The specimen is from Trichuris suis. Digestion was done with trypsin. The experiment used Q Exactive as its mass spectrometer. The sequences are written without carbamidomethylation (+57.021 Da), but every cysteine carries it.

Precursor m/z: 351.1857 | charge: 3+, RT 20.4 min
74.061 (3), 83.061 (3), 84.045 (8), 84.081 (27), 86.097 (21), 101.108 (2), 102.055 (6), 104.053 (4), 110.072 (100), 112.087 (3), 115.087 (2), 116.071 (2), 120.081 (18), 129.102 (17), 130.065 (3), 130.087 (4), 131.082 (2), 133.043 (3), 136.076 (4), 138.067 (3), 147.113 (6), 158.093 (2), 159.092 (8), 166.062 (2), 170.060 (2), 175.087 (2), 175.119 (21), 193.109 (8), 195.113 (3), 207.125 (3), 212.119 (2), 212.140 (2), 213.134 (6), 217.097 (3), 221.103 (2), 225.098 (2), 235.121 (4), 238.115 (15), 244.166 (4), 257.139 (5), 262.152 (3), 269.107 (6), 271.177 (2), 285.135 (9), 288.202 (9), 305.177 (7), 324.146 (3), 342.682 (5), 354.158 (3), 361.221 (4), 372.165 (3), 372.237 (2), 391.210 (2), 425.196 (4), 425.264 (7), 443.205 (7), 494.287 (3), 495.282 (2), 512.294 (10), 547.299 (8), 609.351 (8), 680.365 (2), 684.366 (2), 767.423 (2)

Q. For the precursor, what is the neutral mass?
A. 1050.535 Da, obtained as 3 × (m/z − 1.00728).

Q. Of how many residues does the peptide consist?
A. 9 residues long.

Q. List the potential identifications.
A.
1. HFSAPSHIR, near certain

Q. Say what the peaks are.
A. 175.119 (y1) | 288.202 (y2) | 425.264 (y3) | 213.134 (y3++) | 512.294 (y4) | 609.351 (y5) | 305.177 (y5++) | 767.423 (y7) | 285.135 (b2) | 372.165 (b3) | 443.205 (b4) | 158.093 (y1-NH3) | 271.177 (y2-NH3) | 494.287 (y4-H2O) | 354.158 (b3-H2O) | 425.196 (b4-H2O) | 257.139 (a2) | 225.098 (int SH) | 86.097 (imm. L/I) | 110.072 (imm. H) | 112.087 (imm. R-NH3) | 120.081 (imm. F)

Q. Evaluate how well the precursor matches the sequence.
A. Error in ppm: -0.6 (calculated m/z 351.1859).

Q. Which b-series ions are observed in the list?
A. b2, b3 and b4.

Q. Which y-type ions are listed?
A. y1, y2, y3, y4, y5 and y7.